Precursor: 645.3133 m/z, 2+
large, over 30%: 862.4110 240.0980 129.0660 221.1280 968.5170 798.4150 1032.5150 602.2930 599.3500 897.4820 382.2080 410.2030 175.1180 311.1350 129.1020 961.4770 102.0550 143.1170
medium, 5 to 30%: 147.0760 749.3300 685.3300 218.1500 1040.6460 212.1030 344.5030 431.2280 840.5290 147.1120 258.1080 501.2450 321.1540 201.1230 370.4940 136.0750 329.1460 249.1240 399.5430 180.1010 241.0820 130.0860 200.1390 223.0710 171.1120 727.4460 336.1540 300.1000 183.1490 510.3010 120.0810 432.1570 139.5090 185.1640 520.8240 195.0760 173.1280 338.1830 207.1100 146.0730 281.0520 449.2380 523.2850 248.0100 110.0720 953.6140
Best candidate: EQAVLM(+15.99)TYYR
Reliability: firm
Competing matches: nothing close
Modifications: oxidation on M6 | Chemical formula: C57H88N14O18S | Theoretical neutral mass: 1288.6122 Da | Protein match: Glycerol-3-phosphate acyltransferase (plsB, P58130)
Peaks accounted for:
102.0550 → a1
136.0750 → imm. Y
175.1180 → y1
240.0980 → b2-H2O
241.0820 → b2-NH3
258.1080 → b2
311.1350 → b3-H2O
321.1540 → y2-NH3
329.1460 → b3
338.1830 → y2
410.2030 → b4-H2O
501.2450 → y3
523.2850 → b5-H2O
602.2930 → y4
685.3300 → y5-CH4SO
749.3300 → y5
798.4150 → y6-CH4SO
862.4110 → y6
897.4820 → y7-CH4SO
961.4770 → y7
968.5170 → y8-CH4SO
1032.5150 → y8

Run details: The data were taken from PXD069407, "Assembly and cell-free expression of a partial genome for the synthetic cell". Experimental condition: material: cell-free expression reaction (PURE system); time: 16 h at 37 °C; extract: tryptic digest. Protease for the digest: trypsin. Measurements were performed with Q Exactive as the instrument.